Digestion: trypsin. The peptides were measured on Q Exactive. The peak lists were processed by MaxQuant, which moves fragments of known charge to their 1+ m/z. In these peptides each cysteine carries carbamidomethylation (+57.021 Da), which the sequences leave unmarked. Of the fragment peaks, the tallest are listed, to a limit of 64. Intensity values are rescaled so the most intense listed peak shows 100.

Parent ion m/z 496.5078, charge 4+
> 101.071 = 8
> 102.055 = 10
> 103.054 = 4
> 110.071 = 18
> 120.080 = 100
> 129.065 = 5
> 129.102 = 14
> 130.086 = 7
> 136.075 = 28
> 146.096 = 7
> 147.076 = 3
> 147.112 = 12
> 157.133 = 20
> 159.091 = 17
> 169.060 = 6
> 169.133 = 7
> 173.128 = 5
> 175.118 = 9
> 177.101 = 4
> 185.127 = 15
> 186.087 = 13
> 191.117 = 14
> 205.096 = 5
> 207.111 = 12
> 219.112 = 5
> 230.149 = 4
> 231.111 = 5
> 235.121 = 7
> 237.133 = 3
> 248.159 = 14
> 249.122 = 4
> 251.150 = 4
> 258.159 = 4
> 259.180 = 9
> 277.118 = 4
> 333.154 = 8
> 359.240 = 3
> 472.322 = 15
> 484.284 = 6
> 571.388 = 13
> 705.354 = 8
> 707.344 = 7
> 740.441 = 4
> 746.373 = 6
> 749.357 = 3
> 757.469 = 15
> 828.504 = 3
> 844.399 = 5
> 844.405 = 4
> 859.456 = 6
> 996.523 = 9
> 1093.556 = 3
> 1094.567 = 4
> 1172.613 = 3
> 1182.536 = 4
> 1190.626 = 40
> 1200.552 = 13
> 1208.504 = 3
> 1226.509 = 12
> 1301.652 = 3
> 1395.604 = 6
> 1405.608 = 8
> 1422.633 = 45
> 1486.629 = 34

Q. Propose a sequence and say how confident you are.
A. IAFGQFEPPHLFDHVTK (secure)

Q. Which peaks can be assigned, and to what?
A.
y1: 147.11
y2: 248.16
y4: 484.28
y6: 746.37
y7: 859.46
y8: 996.52
y10: 1190.63
b2: 185.13
y1-18: 129.10
y1-17: 130.09
y2-18: 230.15
y10-18: 1172.61
y11-18: 1301.65
a2: 157.13
internal FGQ: 333.15
internal PPHLFD: 707.34
immonium Q: 101.07
immonium E: 102.06
immonium H: 110.07
immonium F: 120.08

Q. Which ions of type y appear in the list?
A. y1, y2, y4, y6, y7, y8 and y10.